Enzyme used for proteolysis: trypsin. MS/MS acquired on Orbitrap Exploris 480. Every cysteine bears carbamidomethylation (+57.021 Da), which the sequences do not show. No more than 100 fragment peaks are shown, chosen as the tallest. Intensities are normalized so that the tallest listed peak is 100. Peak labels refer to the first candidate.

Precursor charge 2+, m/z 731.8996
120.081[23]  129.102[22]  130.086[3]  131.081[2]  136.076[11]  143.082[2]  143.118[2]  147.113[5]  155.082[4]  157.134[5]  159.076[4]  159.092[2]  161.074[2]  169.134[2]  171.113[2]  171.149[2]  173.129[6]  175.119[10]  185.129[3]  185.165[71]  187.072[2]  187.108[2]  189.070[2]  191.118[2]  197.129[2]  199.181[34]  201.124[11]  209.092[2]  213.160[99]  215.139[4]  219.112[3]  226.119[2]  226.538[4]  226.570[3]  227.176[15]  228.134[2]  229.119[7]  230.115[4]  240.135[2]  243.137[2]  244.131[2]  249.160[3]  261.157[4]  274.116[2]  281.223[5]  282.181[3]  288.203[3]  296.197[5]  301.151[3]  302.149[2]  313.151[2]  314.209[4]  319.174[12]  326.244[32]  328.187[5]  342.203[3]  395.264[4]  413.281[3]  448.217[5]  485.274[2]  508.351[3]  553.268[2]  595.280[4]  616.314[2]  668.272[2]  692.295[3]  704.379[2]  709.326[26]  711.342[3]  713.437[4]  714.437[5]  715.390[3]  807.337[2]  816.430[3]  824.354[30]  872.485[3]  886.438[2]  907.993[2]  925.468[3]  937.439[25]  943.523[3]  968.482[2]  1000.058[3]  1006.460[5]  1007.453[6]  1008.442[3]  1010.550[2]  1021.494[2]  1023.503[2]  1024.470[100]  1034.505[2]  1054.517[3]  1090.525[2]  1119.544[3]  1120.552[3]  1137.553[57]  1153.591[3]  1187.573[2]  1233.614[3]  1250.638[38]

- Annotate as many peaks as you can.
  1024.470 [y9], 213.160 [b2], 185.165 [a2], 1137.553 [y10], 1250.638 [y11], 199.181 [internal II-CO], 326.244 [b3], 824.354 [y7], 709.326 [y6], 937.439 [y8], 120.081 [F immonium], 227.176 [internal II], 319.174 [y3], 201.124 [internal IS], 175.119 [y1], 229.119 [internal LD], 173.129 [internal IS-CO], 1006.460 [y9-H2O], 296.197 [internal IIS-H2O], 448.217 [y4], 314.209 [internal IIS], 595.280 [y5], 159.076 [internal EG-CO], 1120.552 [y10-H2O 13C], 1119.544 [y10-H2O], 1233.614 [y11-NH3], 508.351 [b5-H2O], 692.295 [y6-NH3], 302.149 [y3-NH3], 187.072 [internal EG]

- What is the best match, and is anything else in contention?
  1) VIIISLDNFEGSR [99%]

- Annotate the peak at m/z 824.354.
  m/z 824.354 corresponds to y7, i.e. the last 7 residues (DNFEGSR), charge 1+.